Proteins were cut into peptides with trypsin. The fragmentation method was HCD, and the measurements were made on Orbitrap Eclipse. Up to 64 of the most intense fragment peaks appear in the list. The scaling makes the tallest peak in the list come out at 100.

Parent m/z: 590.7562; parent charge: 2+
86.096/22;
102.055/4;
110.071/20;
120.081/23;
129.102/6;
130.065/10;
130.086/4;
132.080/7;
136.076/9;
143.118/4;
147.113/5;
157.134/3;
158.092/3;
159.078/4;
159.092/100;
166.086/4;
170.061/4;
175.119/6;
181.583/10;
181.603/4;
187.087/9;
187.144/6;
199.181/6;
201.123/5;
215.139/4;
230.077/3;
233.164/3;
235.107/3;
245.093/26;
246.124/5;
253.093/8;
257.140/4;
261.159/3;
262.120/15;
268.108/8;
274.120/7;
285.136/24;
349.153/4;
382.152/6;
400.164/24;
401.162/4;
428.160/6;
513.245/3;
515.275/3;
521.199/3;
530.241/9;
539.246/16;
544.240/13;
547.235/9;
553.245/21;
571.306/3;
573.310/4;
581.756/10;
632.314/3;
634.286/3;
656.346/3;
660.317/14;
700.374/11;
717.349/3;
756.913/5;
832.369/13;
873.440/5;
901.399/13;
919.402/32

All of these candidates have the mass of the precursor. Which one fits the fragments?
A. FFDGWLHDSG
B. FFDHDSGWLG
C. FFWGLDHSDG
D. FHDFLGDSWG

The answer is D, FHDFLGDSWG.

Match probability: 99%
Ion assignments: imm. W at 159.092; b8 at 919.402; b3 at 400.164; b2 at 285.136; imm. F at 120.081; imm. L/I at 86.096; b9(2+) at 553.245; imm. H at 110.071; y2 at 262.120; b5 at 660.317; b7 at 832.369; b9-18(2+) at 544.240; b8-18 at 901.399; parent-18(2+) at 581.756; b4 at 547.235; internal HD at 253.093; internal SW at 274.120; b3-18 at 382.152; internal SW-28 at 246.124; a2 at 257.140; y3 at 349.153; internal FL-28 at 233.164; internal HDFL at 513.245; b6 at 717.349; internal FL at 261.159; y5 at 521.199; y6 at 634.286